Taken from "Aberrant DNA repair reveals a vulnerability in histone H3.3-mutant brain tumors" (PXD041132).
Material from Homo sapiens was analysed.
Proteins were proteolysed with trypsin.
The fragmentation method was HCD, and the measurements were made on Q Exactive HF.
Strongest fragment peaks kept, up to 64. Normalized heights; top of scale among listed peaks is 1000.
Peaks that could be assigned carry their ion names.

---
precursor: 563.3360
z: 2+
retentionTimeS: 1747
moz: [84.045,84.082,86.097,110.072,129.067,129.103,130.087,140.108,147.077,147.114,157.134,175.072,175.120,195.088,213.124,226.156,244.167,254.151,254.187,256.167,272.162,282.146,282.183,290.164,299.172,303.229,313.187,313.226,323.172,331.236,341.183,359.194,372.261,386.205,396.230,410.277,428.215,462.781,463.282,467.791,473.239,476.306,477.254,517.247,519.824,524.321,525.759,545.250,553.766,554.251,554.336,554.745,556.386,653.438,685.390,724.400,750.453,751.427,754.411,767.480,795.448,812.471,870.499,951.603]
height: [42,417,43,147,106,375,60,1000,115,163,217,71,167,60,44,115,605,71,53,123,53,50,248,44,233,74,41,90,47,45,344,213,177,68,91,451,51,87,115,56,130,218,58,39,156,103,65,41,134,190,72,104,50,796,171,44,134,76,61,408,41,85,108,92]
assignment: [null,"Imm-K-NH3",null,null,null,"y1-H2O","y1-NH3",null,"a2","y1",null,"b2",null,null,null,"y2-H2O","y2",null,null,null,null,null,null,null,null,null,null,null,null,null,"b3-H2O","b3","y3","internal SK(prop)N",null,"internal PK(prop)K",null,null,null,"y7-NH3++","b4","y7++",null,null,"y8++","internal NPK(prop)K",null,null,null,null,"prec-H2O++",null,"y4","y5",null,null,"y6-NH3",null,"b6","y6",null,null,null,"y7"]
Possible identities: {"SSK(prop)NPK(prop)KPK": "fairly confident, 90%"}
Elemental formula: C50H88N14O15
Monoisotopic mass: 1124.6554 Da
Explained intensity: 55%
Bonds covered: 8 of 8
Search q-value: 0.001
From protein: Histone H1.1 (H1-1, Q02539)
Residues: 165-173
Measured neutral mass: 1124.657 Da
Order not shown by the fragments: none